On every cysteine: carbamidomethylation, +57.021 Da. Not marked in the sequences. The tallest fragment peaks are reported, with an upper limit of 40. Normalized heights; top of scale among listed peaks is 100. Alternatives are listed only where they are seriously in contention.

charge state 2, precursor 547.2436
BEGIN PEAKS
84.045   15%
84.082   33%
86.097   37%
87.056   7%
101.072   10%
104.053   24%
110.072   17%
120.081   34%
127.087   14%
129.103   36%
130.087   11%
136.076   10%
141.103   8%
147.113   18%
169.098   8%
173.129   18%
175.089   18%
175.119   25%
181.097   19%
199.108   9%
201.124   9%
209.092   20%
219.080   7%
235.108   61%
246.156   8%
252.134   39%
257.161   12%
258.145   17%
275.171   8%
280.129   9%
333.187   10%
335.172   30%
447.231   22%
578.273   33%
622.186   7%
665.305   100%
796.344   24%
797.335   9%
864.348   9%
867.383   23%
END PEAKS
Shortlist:
#1 EPAMSMNSAR (99%)
Error: +3.1 ppm
Intensity explained: 40%
Cleavages seen: 8 of 9
Ions assigned:
  175.12 y1
  246.16 y2
  333.19 y3
  447.23 y4
  578.27 y5
  665.31 y6
  796.34 y7
  867.38 y8
  209.09 b2-H2O
  280.13 b3-H2O
  199.11 a2
  84.05 imm(E-H2O)
  87.06 imm(N)
  104.05 imm(M)

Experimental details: Sampled organism(s): Homo sapiens. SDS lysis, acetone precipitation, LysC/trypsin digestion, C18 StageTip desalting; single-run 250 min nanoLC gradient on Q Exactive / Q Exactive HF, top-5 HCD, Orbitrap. Peptides were generated by digestion with trypsin. Frag. method: HCD.